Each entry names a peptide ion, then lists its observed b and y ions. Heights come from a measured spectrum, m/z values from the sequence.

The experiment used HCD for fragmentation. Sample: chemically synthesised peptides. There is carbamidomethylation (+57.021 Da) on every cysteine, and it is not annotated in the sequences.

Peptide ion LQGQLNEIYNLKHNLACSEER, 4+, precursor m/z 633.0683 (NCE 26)
[175.119] 4 y(1)
[242.150] 50 b(2)
[260.622] 1 y(4)(2+)
[299.171] 10 b(3)
[304.162] 9 y(2)
[340.637] 4 y(5)(2+)
[376.156] 1 y(6)(2+)
[427.230] 7 b(4)
[432.698] 1 y(7)(2+)
[433.204] 2 y(3)
[489.719] 1 y(8)(2+)
[490.909] 1 y(12)(3+)
[520.236] 10 y(4)
[540.314] 3 b(5)
[545.263] 7 y(13)(3+)
[555.962] 4 b(14)(3+)
[558.249] 8 y(9)(2+)
[582.958] 4 y(14)(3+)
[593.656] 2 b(15)(3+)
[617.336] 1 b(16)(3+)
[622.296] 9 y(10)(2+)
[625.972] 5 y(15)(3+)
[654.357] 3 b(6)
[663.986] 11 y(16)(3+)
[678.838] 7 y(11)(2+)
[680.267] 26 y(5)
[701.681] 20 y(17)(3+)
[735.860] 22 y(12)(2+)
[742.704] 1 b(19)(3+)
[744.367] 3 y(18)(3+)
[751.304] 27 y(6)
[763.374] 100 y(19)(3+)
[783.400] 15 b(7)
[806.061] 8 y(20)(3+)
[817.391] 59 y(13)(2+)
[833.439] 2 b(14)(2+)
[864.388] 4 y(7)
[873.933] 22 y(14)(2+)
[889.981] 1 b(15)(2+)
[896.484] 3 b(8)
[938.455] 13 y(15)(2+)
[978.431] 5 y(8)
[995.476] 22 y(16)(2+)
[1052.018] 18 y(17)(2+)
[1115.490] 5 y(9)
[1144.558] 1 y(19)(2+)
[1173.590] 1 b(10)
[1243.585] 1 y(10)

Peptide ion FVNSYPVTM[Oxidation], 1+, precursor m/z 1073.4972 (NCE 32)
[166.053] 9 y(1)
[247.144] 16 b(2)
[267.101] 86 y(2)
[361.187] 10 b(3)
[366.169] 6 y(3)
[448.219] 8 b(4)
[463.222] 100 y(4)
[611.282] 2 b(5)
[626.285] 6 y(5)
[708.335] 1 b(6)
[908.451] 1 b(8)

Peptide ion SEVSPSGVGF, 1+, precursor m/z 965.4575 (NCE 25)
[217.082] 3 b(2)
[223.108] 2 y(2)
[316.150] 4 b(3)
[379.198] 2 y(4)
[403.182] 7 b(4)
[466.230] 1 y(5)
[500.235] 3 b(5)
[563.282] 100 y(6)
[587.267] 4 b(6)
[644.289] 16 b(7)
[650.314] 33 y(7)
[743.357] 52 b(8)
[749.383] 5 y(8)
[800.378] 10 b(9)

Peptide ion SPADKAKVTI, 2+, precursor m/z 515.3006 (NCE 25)
[132.102] 7 y(1)
[185.092] 27 b(2)
[233.150] 65 y(2)
[256.129] 14 b(3)
[330.226] 1 y(6)(2+)
[332.218] 8 y(3)
[349.695] 1 b(7)(2+)
[371.156] 21 b(4)
[387.740] 1 y(7)(2+)
[399.229] 12 b(8)(2+)
[423.258] 29 y(8)(2+)
[449.753] 100 b(9)(2+)
[460.313] 5 y(4)
[471.785] 63 y(9)(2+)
[499.251] 10 b(5)
[531.350] 15 y(5)
[570.288] 9 b(6)
[659.445] 15 y(6)
[698.383] 16 b(7)
[774.472] 17 y(7)
[797.452] 46 b(8)
[845.509] 28 y(8)
[898.499] 5 b(9)
[942.562] 1 y(9)

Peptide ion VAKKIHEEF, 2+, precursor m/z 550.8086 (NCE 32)
[166.086] 37 y(1)
[171.113] 31 b(2)
[295.129] 5 y(2)
[299.208] 6 b(3)
[339.227] 5 b(6)(2+)
[403.748] 26 b(7)(2+)
[424.171] 6 y(3)
[427.303] 9 b(4)
[465.756] 60 y(7)(2+)
[468.269] 95 b(8)(2+)
[501.274] 100 y(8)(2+)
[540.387] 18 b(5)
[561.230] 52 y(4)
[674.314] 25 y(5)
[677.446] 25 b(6)
[802.409] 65 y(6)
[806.488] 20 b(7)
[930.504] 65 y(7)
[935.531] 6 b(8)
[1001.541] 34 y(8)

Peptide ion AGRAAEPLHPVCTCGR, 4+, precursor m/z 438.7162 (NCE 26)
[129.066] 3 b(2)
[175.119] 12 y(1)
[214.124] 5 b(5)(2+)
[232.140] 31 y(2)
[278.646] 36 b(6)(2+)
[334.182] 3 b(10)(3+)
[356.204] 19 b(4)
[367.205] 5 b(11)(3+)
[392.171] 46 y(3)
[399.527] 31 y(10)(3+)
[425.189] 24 y(7)(2+)
[427.241] 59 b(5)
[452.243] 18 b(9)(2+)
[493.219] 41 y(4)
[493.718] 44 y(8)(2+)
[500.770] 7 b(10)(2+)
[550.304] 31 b(11)(2+)
[556.284] 53 b(6)
[560.940] 20 y(15)(3+)
[598.787] 95 y(10)(2+)
[630.319] 26 b(12)(2+)
[653.249] 27 y(5)
[766.421] 12 b(8)
[849.371] 100 y(7)
[903.480] 11 b(9)
[986.430] 4 y(8)

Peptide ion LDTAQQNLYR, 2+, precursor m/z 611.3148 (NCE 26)
[175.119] 27 y(1)
[229.118] 64 b(2)
[330.166] 41 b(3)
[338.182] 49 y(2)
[401.203] 12 b(4)
[411.217] 23 y(6)(2+)
[446.735] 8 y(7)(2+)
[451.266] 19 y(3)
[497.259] 47 y(8)(2+)
[529.262] 12 b(5)
[554.773] 5 y(9)(2+)
[565.309] 47 y(4)
[657.320] 7 b(6)
[693.368] 84 y(5)
[771.363] 4 b(7)
[821.426] 100 y(6)
[884.447] 6 b(8)
[892.464] 50 y(7)
[993.511] 43 y(8)
[1047.510] 2 b(9)
[1108.538] 25 y(9)

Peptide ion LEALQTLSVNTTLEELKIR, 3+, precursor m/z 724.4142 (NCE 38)
[175.119] 21 y(1)
[243.134] 100 b(2)
[288.203] 10 y(2)
[314.171] 60 b(3)
[416.298] 11 y(3)
[427.255] 5 b(4)
[450.779] 3 y(7)(2+)
[501.303] 2 y(8)(2+)
[529.382] 14 y(4)
[551.827] 4 y(9)(2+)
[608.848] 13 y(10)(2+)
[658.425] 17 y(5)
[701.899] 11 y(12)(2+)
[758.441] 7 y(13)(2+)
[787.467] 33 y(6)
[856.477] 3 b(8)
[900.551] 28 y(7)
[1001.599] 30 y(8)
[1102.647] 23 y(9)
[1216.690] 55 y(10)
[1315.758] 14 y(11)
[1402.790] 35 y(12)
[1515.874] 9 y(13)

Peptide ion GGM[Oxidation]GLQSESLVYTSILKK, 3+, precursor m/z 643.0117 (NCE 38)
[115.050] 4 b(2)
[147.113] 22 y(1)
[262.086] 26 b(3)
[275.208] 51 y(2)
[294.708] 1 y(5)(2+)
[319.107] 21 b(4)
[345.231] 2 y(6)(2+)
[388.292] 41 y(3)
[426.763] 6 y(7)(2+)
[432.191] 18 b(5)
[476.297] 3 y(8)(2+)
[501.376] 14 y(4)
[560.250] 5 b(6)
[576.355] 1 y(10)(2+)
[588.408] 42 y(5)
[647.282] 4 b(7)
[684.393] 1 y(12)(2+)
[689.456] 62 y(6)
[776.324] 3 b(8)
[852.519] 100 y(7)
[863.356] 6 b(9)
[951.587] 45 y(8)
[976.440] 2 b(10)
[1064.671] 9 y(9)
[1151.703] 16 y(10)
[1280.746] 5 y(11)
[1367.778] 8 y(12)

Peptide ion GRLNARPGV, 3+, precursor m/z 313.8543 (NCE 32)
[118.086] 42 y(1)
[175.108] 12 y(2)
[214.130] 89 b(2)
[272.160] 89 y(3)
[327.214] 49 b(3)
[334.701] 100 b(6)(2+)
[383.228] 12 b(7)(2+)
[411.738] 64 b(8)(2+)
[428.262] 41 y(4)
[441.257] 58 b(4)
[499.299] 57 y(5)
[512.294] 62 b(5)
[613.342] 14 y(6)

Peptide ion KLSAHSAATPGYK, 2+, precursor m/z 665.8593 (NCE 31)
[147.113] 32 y(1)
[242.186] 12 b(2)
[310.176] 25 y(2)
[329.218] 8 b(3)
[367.198] 15 y(3)
[400.255] 16 b(4)
[464.250] 100 y(4)
[466.235] 17 y(9)(2+)
[501.754] 7 y(10)(2+)
[511.275] 20 b(11)(2+)
[537.314] 31 b(5)
[545.270] 56 y(11)(2+)
[565.298] 20 y(5)
[592.807] 13 b(12)(2+)
[601.812] 46 y(12)(2+)
[624.346] 9 b(6)
[636.335] 11 y(6)
[707.372] 17 y(7)
[766.421] 13 b(8)
[794.404] 52 y(8)
[867.468] 51 b(9)
[931.463] 41 y(9)
[1002.500] 12 y(10)
[1021.543] 22 b(11)
[1089.532] 40 y(11)
[1184.606] 22 b(12)
[1202.616] 13 y(12)

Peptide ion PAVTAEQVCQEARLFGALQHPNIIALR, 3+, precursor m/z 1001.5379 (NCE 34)
[169.097] 100 b(2)
[175.119] 22 y(1)
[268.166] 43 b(3)
[288.203] 3 y(2)
[359.240] 5 y(3)
[369.213] 14 b(4)
[398.756] 2 y(7)(2+)
[440.250] 6 b(5)
[467.285] 9 y(8)(2+)
[472.324] 5 y(4)
[569.293] 9 b(6)
[585.408] 3 y(5)
[651.886] 3 y(12)(2+)
[697.352] 6 b(7)
[699.451] 3 y(6)
[720.849] 2 b(13)(2+)
[777.391] 2 b(14)(2+)
[796.504] 51 y(7)
[860.012] 2 y(15)(2+)
[895.531] 13 y(16)(2+)
[933.563] 17 y(8)
[960.052] 6 y(17)(2+)
[1024.082] 6 y(18)(2+)
[1035.526] 3 b(19)(2+)
[1061.621] 8 y(9)
[1104.097] 32 y(19)(2+)
[1153.631] 20 y(20)(2+)
[1217.660] 28 y(21)(2+)
[1282.182] 27 y(22)(2+)
[1302.764] 7 y(12)
[1317.700] 29 y(23)(2+)
[1368.224] 43 y(24)(2+)
[1417.758] 15 y(25)(2+)
[1449.833] 3 y(13)
[1453.277] 9 y(26)(2+)

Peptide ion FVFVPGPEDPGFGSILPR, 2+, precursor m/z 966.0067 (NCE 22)
[175.119] 2 y(1)
[247.144] 13 b(2)
[272.172] 5 y(2)
[385.256] 2 y(3)
[394.213] 54 b(3)
[472.272] 1 y(9)(2+)
[493.281] 38 b(4)
[590.334] 3 b(5)
[642.393] 2 y(6)
[642.833] 1 y(12)(2+)
[647.355] 1 b(6)
[719.870] 100 y(14)(2+)
[769.404] 12 y(15)(2+)
[842.938] 2 y(16)(2+)
[873.451] 2 b(8)
[943.536] 13 y(9)
[988.477] 2 b(9)
[1058.563] 2 y(10)
[1284.658] 4 y(12)
[1341.680] 4 y(13)
[1438.733] 61 y(14)

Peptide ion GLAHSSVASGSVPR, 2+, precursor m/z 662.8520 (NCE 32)
[171.113] 11 b(2)
[175.119] 3 y(1)
[242.150] 3 b(3)
[272.172] 14 y(2)
[371.240] 2 y(3)
[379.209] 29 b(4)
[458.272] 1 y(4)
[466.241] 19 b(5)
[515.294] 13 y(5)
[542.281] 67 y(11)(2+)
[553.273] 9 b(6)
[577.799] 22 y(12)(2+)
[602.326] 18 y(6)
[634.341] 10 y(13)(2+)
[652.341] 7 b(7)
[673.363] 71 y(7)
[723.378] 5 b(8)
[772.431] 21 y(8)
[810.410] 1 b(9)
[859.463] 56 y(9)
[946.495] 100 y(10)
[954.464] 2 b(11)
[1053.532] 2 b(12)
[1083.554] 12 y(11)
[1154.591] 4 y(12)